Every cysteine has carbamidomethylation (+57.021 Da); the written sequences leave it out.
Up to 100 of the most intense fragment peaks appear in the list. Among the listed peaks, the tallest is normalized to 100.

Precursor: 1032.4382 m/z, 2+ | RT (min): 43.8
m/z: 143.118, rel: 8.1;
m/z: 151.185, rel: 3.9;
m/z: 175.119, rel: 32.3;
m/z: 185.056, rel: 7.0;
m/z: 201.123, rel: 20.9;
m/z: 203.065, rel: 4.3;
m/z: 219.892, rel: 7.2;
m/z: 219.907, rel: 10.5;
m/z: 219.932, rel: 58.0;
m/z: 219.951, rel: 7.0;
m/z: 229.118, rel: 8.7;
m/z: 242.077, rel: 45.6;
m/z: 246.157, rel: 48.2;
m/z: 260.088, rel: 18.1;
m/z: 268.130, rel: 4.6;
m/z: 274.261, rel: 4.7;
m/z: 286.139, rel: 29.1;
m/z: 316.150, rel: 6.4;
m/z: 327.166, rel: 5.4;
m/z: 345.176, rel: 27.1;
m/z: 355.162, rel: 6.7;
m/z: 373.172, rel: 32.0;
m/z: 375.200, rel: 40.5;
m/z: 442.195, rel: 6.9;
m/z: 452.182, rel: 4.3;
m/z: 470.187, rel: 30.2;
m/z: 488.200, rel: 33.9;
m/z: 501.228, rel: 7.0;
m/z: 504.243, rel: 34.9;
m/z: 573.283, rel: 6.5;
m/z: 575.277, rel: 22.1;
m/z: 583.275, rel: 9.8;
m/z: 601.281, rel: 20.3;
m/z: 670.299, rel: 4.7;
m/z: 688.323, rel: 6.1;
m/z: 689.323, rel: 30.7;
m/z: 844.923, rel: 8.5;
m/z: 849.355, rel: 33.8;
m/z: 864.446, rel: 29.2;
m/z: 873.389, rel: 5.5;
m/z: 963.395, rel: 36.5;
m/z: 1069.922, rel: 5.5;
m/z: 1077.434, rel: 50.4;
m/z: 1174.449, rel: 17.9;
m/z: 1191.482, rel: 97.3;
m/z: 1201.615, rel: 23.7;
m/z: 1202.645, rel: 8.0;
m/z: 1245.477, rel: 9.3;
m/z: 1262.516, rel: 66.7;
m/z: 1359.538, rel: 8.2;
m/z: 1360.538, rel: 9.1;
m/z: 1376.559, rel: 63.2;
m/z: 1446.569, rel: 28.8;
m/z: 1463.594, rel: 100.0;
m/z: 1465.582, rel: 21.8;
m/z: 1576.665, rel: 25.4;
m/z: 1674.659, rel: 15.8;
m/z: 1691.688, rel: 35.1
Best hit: DSGIDLSNANNNCNAEEAR (99%)
PTMs: only the fixed ones
Chemical formula: C78H126N28O36S
Calculated monoisotopic mass: 2062.8610 Da
Precursor error: +0.4 ppm
Matched intensity: 83%
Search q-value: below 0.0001
Identified fragments:
* 1463.594 = y13
* 1191.482 = y10
* 1262.516 = y11
* 1376.559 = y12
* 1077.434 = y9
* 246.157 = y2
* 242.077 = b3-H2O
* 375.200 = y3
* 963.395 = y8
* 1691.688 = y15
* 504.243 = y4
* 488.200 = b5
* 849.355 = y7
* 175.119 = y1
* 373.172 = b4
* 689.323 = y6
* 470.187 = b5-H2O
* 286.139 = GID internal
* 1446.569 = y13-NH3
* 345.176 = a4
* 1576.665 = y14
* 575.277 = y5
* 201.123 = LS internal
* 601.281 = b6
* 260.088 = b3
* 1174.449 = y10-NH3
* 1674.659 = y15-NH3
* 583.275 = b6-H2O
* 1245.477 = y11-NH3
* 1360.538 = y12-NH3 iso1
* 229.118 = ID internal
* 1359.538 = y12-NH3
* 185.056 = b2-H2O
* 355.162 = b4-H2O
* 316.150 = DLS internal
* 688.323 = b7
* 873.389 = b9
* 670.299 = b7-H2O
* 203.065 = b2

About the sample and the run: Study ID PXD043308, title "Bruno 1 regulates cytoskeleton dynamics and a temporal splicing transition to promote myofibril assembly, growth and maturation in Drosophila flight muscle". Organism: Drosophila melanogaster. Sample conditions: material: flight muscle. Proteolysis was carried out with trypsin. Instrument and fragmentation method: Q Exactive HF, HCD.